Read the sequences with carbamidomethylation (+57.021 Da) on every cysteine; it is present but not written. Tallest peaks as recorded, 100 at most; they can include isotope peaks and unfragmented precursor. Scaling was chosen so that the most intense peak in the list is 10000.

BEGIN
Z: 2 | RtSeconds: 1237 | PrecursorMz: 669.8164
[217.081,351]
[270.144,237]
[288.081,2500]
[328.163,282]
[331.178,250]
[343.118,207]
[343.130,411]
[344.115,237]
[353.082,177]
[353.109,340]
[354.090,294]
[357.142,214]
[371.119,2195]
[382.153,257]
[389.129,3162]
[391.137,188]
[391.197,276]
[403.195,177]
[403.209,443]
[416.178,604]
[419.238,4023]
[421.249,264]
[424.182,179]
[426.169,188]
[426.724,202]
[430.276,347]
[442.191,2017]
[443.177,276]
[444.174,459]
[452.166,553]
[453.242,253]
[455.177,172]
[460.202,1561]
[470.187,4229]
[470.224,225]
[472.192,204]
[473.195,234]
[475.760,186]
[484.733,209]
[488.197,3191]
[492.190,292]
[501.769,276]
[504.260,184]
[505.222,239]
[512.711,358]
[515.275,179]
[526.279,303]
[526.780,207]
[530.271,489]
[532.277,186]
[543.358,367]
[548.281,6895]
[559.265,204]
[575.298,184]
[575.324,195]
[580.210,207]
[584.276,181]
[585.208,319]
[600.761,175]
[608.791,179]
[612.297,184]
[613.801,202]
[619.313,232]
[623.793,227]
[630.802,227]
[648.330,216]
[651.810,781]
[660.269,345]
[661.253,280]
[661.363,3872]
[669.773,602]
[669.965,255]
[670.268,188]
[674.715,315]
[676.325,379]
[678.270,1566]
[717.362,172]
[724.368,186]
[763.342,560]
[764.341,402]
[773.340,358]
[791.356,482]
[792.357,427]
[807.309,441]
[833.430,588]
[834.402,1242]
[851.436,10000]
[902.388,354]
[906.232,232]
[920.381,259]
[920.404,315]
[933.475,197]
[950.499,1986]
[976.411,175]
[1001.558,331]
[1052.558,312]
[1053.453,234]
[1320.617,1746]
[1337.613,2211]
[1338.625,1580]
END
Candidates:
#1 DGDTVW[Trp->Kynurenin]IEPFR, 90%
Mods: oxidation to kynurenine on W6
Monoisotopic mass: 1337.6252 Da
Precursor mass error: -5.2 ppm
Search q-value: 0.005
Protein match: 4Fe-4S ferredoxin iron-sulfur binding domain protein (Amuc_0984, B2UQS8)
Organism: Akkermansia muciniphila
Fragment ions:
* 851.436 = y_6
* 548.281 = y_4
* 470.187 = b_5-H2O
* 419.238 = y_3
* 661.363 = y_5
* 488.197 = b_5
* 389.129 = b_4
* 288.081 = b_3
* 371.119 = b_4-H2O
* 950.499 = y_7
* 1338.625 = prec
* 678.270 = b_6
* 460.202 = a_5
* 834.402 = y_6-NH3
* 833.430 = y_6-H2O
* 530.271 = y_4-H2O
* 791.356 = b_7
* 792.357 = b_7 isotope
* 773.340 = b_7-H2O
* 902.388 = b_8-H2O
* 217.081 = int(DT)
* 920.404 = b_8
* 526.279 = y_8++
* 391.197 = int(TVW[Trp->Kynurenin])
* 526.780 = y_8++ isotope
* 933.475 = y_7-NH3
* 475.760 = y_7++
* 532.277 = int(VW[Trp->Kynurenin]IE)
* 612.297 = y_10++

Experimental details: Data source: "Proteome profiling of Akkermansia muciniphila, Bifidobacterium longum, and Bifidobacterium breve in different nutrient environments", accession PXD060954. Sample: Akkermansia muciniphila ATCC BAA-835. The sample was digested using trypsin. Recorded on timsTOF Pro.